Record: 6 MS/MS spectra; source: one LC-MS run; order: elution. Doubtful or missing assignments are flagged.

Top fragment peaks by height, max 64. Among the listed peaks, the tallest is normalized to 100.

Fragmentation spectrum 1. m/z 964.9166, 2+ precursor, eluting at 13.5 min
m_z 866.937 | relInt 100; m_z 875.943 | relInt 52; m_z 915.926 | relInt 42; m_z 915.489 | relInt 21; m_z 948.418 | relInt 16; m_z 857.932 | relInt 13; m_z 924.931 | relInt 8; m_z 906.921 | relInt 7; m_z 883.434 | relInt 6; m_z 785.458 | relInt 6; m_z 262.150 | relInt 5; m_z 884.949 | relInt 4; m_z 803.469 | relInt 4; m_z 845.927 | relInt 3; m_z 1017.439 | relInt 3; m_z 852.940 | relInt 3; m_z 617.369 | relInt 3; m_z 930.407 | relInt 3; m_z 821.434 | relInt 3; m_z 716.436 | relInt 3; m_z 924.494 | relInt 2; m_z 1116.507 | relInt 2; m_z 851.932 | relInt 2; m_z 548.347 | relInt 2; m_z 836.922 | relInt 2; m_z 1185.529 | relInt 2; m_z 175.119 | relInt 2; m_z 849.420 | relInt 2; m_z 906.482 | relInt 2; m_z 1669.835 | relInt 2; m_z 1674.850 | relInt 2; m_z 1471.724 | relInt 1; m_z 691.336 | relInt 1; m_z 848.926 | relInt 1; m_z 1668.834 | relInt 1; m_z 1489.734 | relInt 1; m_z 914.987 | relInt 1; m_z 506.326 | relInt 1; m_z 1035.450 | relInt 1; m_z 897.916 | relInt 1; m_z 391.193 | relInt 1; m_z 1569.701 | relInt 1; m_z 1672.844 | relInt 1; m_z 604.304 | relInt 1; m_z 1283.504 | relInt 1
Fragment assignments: 175.119 [y(1)] | 262.150 [y(2)] | 391.193 [y(3)] | 604.304 [y(5)] | 691.336 [y(6)] | 948.418 [y(8)] | 548.347 [b(2)] | 930.407 [y(8)-H2O] | 1017.439 [y(9)-H3PO4] | 1116.507 [y(10)-H3PO4] | 1283.504 [y(11)-H3PO4] | 617.369 [b(3)-H3PO4] | 716.436 [b(4)-H3PO4] | 883.434 [b(5)-H3PO4] | 1569.701 [b(11)-H3PO4] | 915.926 [p-H3PO4++]
Top candidate: [TMTpro]-SRS[Phospho]VS[Phospho]PC[Carbamidomethyl]SNVESR
Confidence: almost certain, 98%
Other possibilities: nothing close
Share of listed intensity explained: 27%

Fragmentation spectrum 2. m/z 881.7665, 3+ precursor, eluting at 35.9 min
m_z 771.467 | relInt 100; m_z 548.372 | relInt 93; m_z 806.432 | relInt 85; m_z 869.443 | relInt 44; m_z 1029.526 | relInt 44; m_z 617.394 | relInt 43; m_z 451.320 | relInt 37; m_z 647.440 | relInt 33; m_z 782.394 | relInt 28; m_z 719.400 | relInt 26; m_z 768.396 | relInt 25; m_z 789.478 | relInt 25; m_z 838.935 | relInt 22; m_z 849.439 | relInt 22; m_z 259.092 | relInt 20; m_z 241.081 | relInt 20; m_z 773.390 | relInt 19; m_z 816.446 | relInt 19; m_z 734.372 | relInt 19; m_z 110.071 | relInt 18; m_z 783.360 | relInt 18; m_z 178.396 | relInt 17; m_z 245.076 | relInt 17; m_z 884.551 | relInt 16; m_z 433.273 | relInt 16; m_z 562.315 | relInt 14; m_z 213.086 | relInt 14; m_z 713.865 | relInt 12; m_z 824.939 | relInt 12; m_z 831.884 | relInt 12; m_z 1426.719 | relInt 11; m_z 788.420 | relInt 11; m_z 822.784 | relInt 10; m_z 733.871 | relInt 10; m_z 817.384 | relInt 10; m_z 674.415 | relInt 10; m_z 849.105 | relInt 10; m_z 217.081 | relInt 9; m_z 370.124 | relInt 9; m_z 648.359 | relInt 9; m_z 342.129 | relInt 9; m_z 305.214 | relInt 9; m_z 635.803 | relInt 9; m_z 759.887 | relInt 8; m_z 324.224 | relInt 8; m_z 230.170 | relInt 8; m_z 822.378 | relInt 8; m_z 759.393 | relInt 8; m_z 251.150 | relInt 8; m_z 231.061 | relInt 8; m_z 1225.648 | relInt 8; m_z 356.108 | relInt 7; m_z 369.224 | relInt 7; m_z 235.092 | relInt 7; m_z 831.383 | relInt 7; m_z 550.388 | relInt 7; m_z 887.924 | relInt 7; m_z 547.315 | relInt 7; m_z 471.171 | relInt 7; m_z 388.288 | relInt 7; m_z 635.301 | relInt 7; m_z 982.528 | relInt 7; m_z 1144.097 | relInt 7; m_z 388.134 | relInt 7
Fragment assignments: 451.320 [y(1)] | 548.372 [y(2)] | 869.443 [y(5)] | 982.528 [y(6)] | 433.273 [b(1)] | 547.315 [b(2)] | 648.359 [b(3)] | 719.400 [b(4)] | 806.432 [b(5)] | 831.383 [b(13)++] | 887.924 [b(14)++] | 617.394 [y(3)-H3PO4] | 674.415 [y(4)-H3PO4] | 771.467 [y(5)-H3PO4] | 884.551 [y(6)-H3PO4] | 788.420 [b(5)-H2O] | 1029.526 [b(8)-H3PO4] | 1225.648 [b(10)-H3PO4] | 1426.719 [b(12)-H3PO4] | 782.394 [b(13)-H3PO4++] | 822.378 [b(13)-H2O++] | 838.935 [b(14)-H3PO4++] | 849.105 [p-H3PO4+++] | 251.150 [internal HL] | 110.071 [imm(H)] | 305.214 [tag ion] | 831.884 [b(13)++ isotope] | 849.439 [p-H3PO4+++ isotope]
Top candidate: [TMTpro]-QNTASPGS[Phospho]PVNSHLPGS[Phospho]PK[TMTpro]
Confidence: highly likely, 95%
Other possibilities: nothing close
Share of listed intensity explained: 61% | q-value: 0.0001

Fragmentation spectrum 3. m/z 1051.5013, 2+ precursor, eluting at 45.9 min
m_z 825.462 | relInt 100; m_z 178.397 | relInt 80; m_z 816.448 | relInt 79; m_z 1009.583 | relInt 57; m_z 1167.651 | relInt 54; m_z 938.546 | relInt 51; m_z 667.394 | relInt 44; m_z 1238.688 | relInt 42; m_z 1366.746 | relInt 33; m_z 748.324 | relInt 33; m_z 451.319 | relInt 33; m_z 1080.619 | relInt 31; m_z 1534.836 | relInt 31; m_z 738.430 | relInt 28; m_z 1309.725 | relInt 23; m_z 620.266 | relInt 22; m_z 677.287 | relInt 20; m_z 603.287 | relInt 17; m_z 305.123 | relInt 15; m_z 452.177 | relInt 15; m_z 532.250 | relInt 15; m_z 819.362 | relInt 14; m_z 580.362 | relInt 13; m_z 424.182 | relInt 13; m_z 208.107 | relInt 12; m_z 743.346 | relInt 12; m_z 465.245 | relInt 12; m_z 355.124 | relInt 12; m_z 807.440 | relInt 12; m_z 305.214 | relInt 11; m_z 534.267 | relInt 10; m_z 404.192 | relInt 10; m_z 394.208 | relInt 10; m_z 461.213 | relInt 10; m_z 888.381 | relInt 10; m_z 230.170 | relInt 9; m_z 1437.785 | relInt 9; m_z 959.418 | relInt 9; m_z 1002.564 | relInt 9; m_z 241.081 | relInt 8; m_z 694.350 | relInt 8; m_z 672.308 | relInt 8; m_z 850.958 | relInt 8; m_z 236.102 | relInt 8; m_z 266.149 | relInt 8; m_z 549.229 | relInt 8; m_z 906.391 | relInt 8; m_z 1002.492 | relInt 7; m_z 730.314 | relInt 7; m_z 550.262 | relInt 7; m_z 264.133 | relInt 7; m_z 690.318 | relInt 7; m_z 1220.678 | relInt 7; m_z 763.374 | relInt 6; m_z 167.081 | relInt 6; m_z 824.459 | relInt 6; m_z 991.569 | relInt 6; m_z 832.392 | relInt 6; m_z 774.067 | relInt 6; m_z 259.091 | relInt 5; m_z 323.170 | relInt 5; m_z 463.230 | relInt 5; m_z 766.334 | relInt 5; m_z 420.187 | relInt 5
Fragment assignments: 451.319 [y(1)] | 580.362 [y(2)] | 667.394 [y(3)] | 738.430 [y(4)] | 825.462 [y(5)] | 938.546 [y(6)] | 1009.583 [y(7)] | 1080.619 [y(8)] | 1167.651 [y(9)] | 1238.688 [y(10)] | 1309.725 [y(11)] | 1366.746 [y(12)] | 1437.785 [y(13)] | 1534.836 [y(14)] | 816.448 [y(15)++] | 991.569 [y(7)-H2O] | 1220.678 [y(10)-H2O] | 850.958 [y(16)-H3PO4++] | 766.334 [b(9)-H3PO4] | 266.149 [internal PPA] | 323.170 [internal PPAG] | 394.208 [internal PPAGA] | 465.245 [internal PPAGAA] | 305.214 [tag ion]
Top candidate: [Acetyl]-SSSS[Phospho]PPAGAASAAISASEK[TMTpro]
Confidence: highly likely, 90%
Other possibilities: nothing close
Share of listed intensity explained: 59%

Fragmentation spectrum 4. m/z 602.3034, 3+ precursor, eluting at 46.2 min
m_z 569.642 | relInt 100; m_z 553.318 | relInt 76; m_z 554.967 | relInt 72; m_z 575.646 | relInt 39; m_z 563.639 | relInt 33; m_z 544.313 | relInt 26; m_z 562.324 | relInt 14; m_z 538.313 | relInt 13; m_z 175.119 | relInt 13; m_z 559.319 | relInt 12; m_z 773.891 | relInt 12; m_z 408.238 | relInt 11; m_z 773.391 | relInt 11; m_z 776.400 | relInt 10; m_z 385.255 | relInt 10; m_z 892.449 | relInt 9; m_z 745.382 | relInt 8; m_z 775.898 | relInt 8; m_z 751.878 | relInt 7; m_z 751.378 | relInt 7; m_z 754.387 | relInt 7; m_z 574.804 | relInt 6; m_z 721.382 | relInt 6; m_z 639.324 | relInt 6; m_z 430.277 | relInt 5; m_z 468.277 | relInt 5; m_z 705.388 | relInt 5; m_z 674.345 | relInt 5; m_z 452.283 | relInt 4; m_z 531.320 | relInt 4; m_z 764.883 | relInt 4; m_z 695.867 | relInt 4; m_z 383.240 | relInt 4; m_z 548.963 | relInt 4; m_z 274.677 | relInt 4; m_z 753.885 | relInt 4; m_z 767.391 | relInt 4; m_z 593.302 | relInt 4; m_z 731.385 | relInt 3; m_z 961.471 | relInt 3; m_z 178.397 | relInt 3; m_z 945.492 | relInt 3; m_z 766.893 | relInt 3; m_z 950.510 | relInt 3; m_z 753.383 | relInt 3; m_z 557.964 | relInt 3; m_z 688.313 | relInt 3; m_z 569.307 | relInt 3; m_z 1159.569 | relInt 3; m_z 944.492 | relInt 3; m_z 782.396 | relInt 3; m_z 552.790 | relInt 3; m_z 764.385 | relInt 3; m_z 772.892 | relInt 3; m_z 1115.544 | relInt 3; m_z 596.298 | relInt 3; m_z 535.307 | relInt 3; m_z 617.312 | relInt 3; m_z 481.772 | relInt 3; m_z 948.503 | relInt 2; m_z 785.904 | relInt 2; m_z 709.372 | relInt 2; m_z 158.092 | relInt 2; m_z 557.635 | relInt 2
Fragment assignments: 175.119 [y(1)] | 430.277 [y(4)] | 559.319 [y(5)] | 674.345 [y(6)] | 745.382 [y(7)] | 892.449 [y(8)] | 274.677 [b(2)++] | 688.313 [b(9)++] | 158.092 [y(1)-NH3] | 961.471 [y(9)-H3PO4] | 1159.569 [y(11)-H3PO4] | 531.320 [b(2)-NH3] | 408.238 [b(5)-H3PO4++] | 481.772 [b(6)-H3PO4++] | 574.804 [b(8)-H3PO4++] | 639.324 [b(9)-H3PO4++] | 695.867 [b(10)-H3PO4++] | 731.385 [b(11)-H3PO4++] | 569.642 [p-H3PO4+++] | 596.298 [p-H2O+++]
Top candidate: [TMTpro]-SRPTS[Phospho]FADELAAR
Confidence: highly likely, 90%
Other possibilities: [TMTpro]-SRPT[Phospho]SFADELAAR (less likely, 10%)
Share of listed intensity explained: 32% | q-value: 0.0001

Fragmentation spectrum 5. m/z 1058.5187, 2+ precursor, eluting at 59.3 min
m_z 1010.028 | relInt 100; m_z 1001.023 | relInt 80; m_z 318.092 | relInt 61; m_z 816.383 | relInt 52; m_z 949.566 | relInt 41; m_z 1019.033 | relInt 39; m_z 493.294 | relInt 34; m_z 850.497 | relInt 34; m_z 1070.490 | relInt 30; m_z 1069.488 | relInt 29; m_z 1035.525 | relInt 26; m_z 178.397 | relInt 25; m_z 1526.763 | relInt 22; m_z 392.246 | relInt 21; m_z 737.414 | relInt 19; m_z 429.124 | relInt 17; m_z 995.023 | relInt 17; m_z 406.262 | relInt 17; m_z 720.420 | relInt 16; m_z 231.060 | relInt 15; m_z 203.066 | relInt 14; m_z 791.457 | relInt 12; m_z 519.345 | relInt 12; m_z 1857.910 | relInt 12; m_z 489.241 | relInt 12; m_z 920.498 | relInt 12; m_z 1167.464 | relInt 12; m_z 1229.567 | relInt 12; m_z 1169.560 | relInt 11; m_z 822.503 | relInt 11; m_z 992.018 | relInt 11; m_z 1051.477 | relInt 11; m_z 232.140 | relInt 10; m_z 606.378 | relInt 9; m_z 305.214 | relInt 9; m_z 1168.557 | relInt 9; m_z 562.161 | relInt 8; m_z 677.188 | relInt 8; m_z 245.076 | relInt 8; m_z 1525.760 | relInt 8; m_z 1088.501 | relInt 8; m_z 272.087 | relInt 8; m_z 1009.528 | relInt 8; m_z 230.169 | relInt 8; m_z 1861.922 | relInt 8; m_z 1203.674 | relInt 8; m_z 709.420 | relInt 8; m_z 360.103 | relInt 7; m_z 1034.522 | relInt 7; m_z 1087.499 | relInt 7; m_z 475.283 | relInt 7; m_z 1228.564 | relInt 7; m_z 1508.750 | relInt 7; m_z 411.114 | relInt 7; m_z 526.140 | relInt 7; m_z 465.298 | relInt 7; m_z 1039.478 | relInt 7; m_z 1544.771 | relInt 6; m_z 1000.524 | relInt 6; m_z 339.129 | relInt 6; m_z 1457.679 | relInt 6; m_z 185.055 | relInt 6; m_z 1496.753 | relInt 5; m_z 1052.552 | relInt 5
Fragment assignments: 232.140 [y(2)] | 489.241 [y(4)] | 816.383 [y(7)] | 1167.464 [y(10)] | 392.246 [b(1)] | 493.294 [b(2)] | 737.414 [b(4)] | 850.497 [b(5)] | 949.566 [b(6)] | 1069.488 [y(10)-H3PO4] | 1168.557 [y(11)-H3PO4] | 1525.760 [y(14)-H3PO4] | 475.283 [b(2)-H2O] | 465.298 [a(2)] | 709.420 [a(4)] | 822.503 [a(5)] | 1009.528 [p-H3PO4++] | 305.214 [tag ion] | 1070.490 [y(10)-H3PO4 isotope] | 1169.560 [y(11)-H3PO4 isotope]
Top candidate: [TMTpro]-STPFIVPSS[Phospho]PTEQEGR
Confidence: highly likely, 90%
Other possibilities: [TMTpro]-STPFIVPS[Phospho]SPTEQEGR (less likely, 10%)
Share of listed intensity explained: 35%

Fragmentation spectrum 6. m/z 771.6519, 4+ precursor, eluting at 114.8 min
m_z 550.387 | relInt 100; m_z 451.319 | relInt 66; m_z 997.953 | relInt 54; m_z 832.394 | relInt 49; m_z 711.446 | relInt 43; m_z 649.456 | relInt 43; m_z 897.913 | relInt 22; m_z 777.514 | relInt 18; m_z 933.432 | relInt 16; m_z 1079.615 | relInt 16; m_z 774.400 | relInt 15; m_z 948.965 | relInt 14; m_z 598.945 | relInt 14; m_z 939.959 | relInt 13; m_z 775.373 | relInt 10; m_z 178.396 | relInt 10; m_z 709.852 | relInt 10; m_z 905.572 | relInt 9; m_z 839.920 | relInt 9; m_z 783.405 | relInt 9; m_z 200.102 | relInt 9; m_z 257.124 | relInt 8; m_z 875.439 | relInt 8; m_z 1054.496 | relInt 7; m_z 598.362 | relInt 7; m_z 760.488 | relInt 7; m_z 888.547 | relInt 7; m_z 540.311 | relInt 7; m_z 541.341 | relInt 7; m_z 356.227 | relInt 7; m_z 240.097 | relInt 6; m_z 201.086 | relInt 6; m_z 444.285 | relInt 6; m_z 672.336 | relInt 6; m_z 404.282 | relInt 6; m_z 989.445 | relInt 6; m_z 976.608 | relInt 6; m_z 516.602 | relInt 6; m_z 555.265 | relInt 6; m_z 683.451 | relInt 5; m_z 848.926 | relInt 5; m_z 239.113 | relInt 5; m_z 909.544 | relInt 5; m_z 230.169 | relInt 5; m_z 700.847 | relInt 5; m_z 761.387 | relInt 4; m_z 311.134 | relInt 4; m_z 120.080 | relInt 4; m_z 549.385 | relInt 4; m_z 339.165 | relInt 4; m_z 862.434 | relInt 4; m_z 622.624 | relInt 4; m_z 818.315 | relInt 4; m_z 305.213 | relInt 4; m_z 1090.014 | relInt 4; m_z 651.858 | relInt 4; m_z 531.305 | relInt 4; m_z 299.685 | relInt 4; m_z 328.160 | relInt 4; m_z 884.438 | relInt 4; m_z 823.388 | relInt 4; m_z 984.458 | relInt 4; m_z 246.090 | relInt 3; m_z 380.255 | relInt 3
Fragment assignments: 451.319 [y(1)] | 550.387 [y(2)] | 649.456 [y(3)] | 777.514 [y(4)] | 905.572 [y(5)] | 976.608 [y(6)] | 404.282 [b(1)] | 541.341 [b(2)] | 598.362 [b(3)] | 299.685 [b(3)++] | 711.446 [b(4)] | 356.227 [b(4)++] | 909.544 [b(6)] | 709.852 [b(11)++] | 775.373 [b(12)++] | 832.394 [b(13)++] | 897.913 [b(14)++] | 933.432 [b(15)++] | 997.953 [b(16)++] | 1054.496 [b(17)++] | 1090.014 [b(18)++] | 760.488 [y(4)-NH3] | 888.547 [y(5)-NH3] | 1079.615 [b(8)-H3PO4] | 540.311 [b(8)-H3PO4++] | 672.336 [b(10)-H2O++] | 700.847 [b(11)-H2O++] | 783.405 [b(13)-H3PO4++] | 823.388 [b(13)-H2O++] | 848.926 [b(14)-H3PO4++] | 884.438 [b(15)-H3PO4++] | 948.965 [b(16)-H3PO4++] | 989.445 [b(16)-NH3++] | 683.451 [a(4)] | 200.102 [internal AQ] | 201.086 [internal AE] | 246.090 [internal MN] | 257.124 [internal QQ] | 328.160 [internal AQQ] | 305.213 [tag ion]
Top candidate: [TMTpro]-VHGLPTTS[Phospho]PSGMNMAELAQQVVK[TMTpro]
Confidence: more likely than not, 80%
Other possibilities: [TMTpro]-VHGLPTT[Phospho]SPSGMNMAELAQQVVK[TMTpro] (less likely, 15%)

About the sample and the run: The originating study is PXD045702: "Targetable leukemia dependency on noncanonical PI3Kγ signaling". Biological source: Homo sapiens. The study examines the dependency of acute leukemia cells on noncanonical PI3Kγ signaling, including PAK1 as a substrate, and the effects of the PI3Kγ inhibitor eganelisib. These runs are two injections of one TMTpro-18plex multiplexed phosphopeptide-enriched sample, so the conditions are mixed within each run. Experimental condition: extract: phosphopeptide enrichment (Fe-NTA). The proteins underwent trypsin digestion. Instrument used: Orbitrap Fusion Lumos. Fragmentation used: HCD.